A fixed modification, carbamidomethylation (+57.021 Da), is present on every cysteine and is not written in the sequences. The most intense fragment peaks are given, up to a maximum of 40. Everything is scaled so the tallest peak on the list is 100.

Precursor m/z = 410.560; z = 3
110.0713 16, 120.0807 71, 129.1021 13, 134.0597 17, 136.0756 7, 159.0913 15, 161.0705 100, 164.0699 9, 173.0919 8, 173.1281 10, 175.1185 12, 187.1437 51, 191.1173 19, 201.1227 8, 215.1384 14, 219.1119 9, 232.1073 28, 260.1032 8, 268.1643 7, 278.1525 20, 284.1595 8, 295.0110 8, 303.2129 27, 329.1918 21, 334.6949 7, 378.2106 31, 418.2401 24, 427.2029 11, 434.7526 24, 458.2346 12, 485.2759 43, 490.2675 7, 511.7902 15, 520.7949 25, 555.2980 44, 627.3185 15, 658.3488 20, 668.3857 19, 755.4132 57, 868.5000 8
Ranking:
#1 (ac)-FATLSLHDRK (prob. 99%)
Formula: C55H88N16O16
Calculated mass: 1228.6564 Da
Explained intensity: 62%
Cleavages seen: 8 of 9
Protein: WD repeat-containing protein 20 (WDR20, Q8TBZ3)
Protein positions: 461-470
Organism: Homo sapiens
Peaks accounted for: y2 (303.2129) | y3 (418.2401) | y4 (555.2980) | y4++ (278.1525) | y5 (668.3857) | y5++ (334.6949) | y6 (755.4132) | y6++ (378.2106) | y7 (868.5000) | y7++ (434.7526) | y8++ (485.2759) | y9++ (520.7949) | y1-H2O (129.1021) | y9-H2O++ (511.7902) | int(AT) (173.0919) | int(LS-CO) (173.1281) | int(TL-CO) (187.1437) | int(LS) (201.1227) | int(TL) (215.1384) | imm H (110.0713) | imm F (120.0807)

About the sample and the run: The sample analysed here came from Homo sapiens. Digestion enzyme: trypsin. Fragmentation type: HCD.